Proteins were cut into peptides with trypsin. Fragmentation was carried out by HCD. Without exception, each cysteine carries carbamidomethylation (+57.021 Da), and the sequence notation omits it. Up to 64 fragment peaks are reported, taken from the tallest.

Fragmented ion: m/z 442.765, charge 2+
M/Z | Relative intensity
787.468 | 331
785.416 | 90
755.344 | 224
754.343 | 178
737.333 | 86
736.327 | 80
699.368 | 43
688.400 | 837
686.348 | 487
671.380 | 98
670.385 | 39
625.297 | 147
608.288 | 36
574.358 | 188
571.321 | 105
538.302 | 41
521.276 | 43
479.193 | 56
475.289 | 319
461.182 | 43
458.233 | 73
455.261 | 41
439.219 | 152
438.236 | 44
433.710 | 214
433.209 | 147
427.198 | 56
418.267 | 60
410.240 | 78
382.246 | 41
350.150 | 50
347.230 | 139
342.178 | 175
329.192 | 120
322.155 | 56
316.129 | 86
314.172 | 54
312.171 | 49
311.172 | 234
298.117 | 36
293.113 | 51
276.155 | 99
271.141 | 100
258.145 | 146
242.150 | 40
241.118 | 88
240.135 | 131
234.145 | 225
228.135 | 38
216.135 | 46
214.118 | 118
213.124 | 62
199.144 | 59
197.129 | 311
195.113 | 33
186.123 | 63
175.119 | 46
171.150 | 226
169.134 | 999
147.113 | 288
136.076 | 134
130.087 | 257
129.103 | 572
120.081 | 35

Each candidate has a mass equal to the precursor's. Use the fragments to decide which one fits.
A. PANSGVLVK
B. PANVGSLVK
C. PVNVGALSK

Pick C, PVNVGALSK. b and y ions matched to peaks: 3 for A, 2 for B and 12 for C.

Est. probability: 99%
Ion assignments: 129.103 (y1-H2O+), 130.087 (y1-NH3+), 147.113 (y1+), 169.134 (a2+), 186.123 (internal-VN-CO), 197.129 (b2+), 214.118 (internal-VN), 216.135 (y2-H2O+), 228.135 (internal-VGA), 234.145 (y2+), 242.150 (internal-GAL), 271.141 (internal-NVG), 311.172 (b3+), 342.178 (internal-NVGA), 347.230 (y3+), 382.246 (a4+), 410.240 (b4+), 418.267 (y4+), 475.289 (y5+), 521.276 (b6-NH3+), 538.302 (b6+), 574.358 (y6+), 670.385 (y7-H2O+), 671.380 (y7-NH3+), 688.400 (y7+), 787.468 (y8+)